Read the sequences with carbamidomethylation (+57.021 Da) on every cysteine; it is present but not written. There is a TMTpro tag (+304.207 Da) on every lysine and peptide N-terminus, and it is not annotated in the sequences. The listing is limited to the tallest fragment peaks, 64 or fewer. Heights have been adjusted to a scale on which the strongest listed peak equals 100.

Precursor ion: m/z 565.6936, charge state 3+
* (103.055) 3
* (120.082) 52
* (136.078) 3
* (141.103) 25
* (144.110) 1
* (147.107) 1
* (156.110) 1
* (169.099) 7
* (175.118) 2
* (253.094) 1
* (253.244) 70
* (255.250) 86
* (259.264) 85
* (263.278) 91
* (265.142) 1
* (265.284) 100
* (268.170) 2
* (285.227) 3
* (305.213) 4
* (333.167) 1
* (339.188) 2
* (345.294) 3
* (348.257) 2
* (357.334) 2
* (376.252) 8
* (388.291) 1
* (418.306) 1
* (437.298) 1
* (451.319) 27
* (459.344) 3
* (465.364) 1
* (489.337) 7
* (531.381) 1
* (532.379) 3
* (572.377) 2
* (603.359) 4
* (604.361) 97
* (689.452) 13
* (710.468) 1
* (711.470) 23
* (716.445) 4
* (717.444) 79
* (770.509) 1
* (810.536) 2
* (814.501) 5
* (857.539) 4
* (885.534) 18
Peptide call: ALDLPAVFLK 0.99
Modified residues: only the fixed ones
Precursor error: -2.2 ppm
Share of listed intensity explained: 40%
Bond coverage: 8 of 9
Measured neutral mass: 1694.059 Da
Cleavage: one end was not made by the enzyme
Fragment assignments: 120.082 [immonium F], 305.213 [whole tag], 348.257 [a1], 376.252 [b1], 451.319 [y1], 489.337 [b2], 604.361 [b3], 689.452 [a4], 711.470 [y3], 717.444 [b4], 810.536 [y4], 814.501 [b5], 857.539 [a6], 885.534 [b6]

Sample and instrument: The biological source of the sample is Cricetulus griseus. Sample details: run type: fraction series; strain: CHO-K1 GS; material: cells; extract: tryptic peptides, high pH reversed-phase fraction; fraction: fraction 4. Proteins were digested with trypsin. Mass spectrometer: timsTOF Pro.